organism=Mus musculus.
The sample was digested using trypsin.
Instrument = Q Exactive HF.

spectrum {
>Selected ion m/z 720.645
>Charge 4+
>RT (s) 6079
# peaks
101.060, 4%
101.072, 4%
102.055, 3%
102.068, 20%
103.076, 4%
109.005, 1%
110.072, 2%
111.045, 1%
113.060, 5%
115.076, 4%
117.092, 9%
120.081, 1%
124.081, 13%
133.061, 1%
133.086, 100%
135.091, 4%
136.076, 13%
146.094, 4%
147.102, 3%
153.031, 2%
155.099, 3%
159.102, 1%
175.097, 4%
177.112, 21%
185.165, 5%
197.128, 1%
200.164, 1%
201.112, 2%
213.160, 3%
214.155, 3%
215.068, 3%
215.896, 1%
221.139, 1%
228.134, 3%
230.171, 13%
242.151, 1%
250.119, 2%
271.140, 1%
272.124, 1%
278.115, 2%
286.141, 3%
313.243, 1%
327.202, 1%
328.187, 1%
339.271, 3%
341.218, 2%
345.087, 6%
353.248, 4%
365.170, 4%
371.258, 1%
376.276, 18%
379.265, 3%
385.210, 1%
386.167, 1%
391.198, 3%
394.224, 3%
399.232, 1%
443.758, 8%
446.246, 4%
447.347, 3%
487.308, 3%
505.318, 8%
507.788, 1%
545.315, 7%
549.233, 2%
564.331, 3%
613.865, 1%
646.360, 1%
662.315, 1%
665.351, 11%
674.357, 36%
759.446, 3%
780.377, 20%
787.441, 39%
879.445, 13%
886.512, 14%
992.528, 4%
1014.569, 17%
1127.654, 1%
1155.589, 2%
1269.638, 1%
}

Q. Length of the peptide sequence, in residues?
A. It contains 21 residues.

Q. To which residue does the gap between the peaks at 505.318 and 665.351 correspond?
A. Difference 160.033, in line with cysteine (C) with carbamidomethylation (residue mass 160.031).

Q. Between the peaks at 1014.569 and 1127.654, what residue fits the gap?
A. That is a gap of 113.085, so it matches leucine or isoleucine (L/I) (residue mass 113.084).

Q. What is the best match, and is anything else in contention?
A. (tmt)-SEVELVQIVIDGVNYLVDC(cam)EK(tmt)
Assignment confidence: 99%
Lower-ranked matches: none close

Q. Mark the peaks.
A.
imm. Q	101.072
imm. E	102.055
imm. Y	136.076
cleaved tag	230.171
GVN internal	271.140
DGV internal	272.124
IDG internal	286.141
VID internal	328.187
LVQ internal	341.218
y1	376.276
VIDG internal	385.210
DGVN internal	386.167
NYL internal	391.198
b2	446.246
y2-H2O	487.308
y2	505.318
b3	545.315
a4	646.360
y3	665.351
b4	674.357
a5	759.446
y4	780.377
b5	787.441
y5	879.445
b6	886.512
y6	992.528
b7	1014.569
b8	1127.654
y7	1155.589
y8	1269.638

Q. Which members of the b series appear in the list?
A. b2, b3, b4, b5, b6, b7 and b8.

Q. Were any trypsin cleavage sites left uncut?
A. No missed sites.

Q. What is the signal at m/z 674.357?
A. Assignment for m/z 674.357: b4, i.e. the first 4 residues (SEVE), charge 1+.

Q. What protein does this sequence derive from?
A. Creatine kinase S-type, mitochondrial (Ckmt2, Q6P8J7), residues 379 to 399.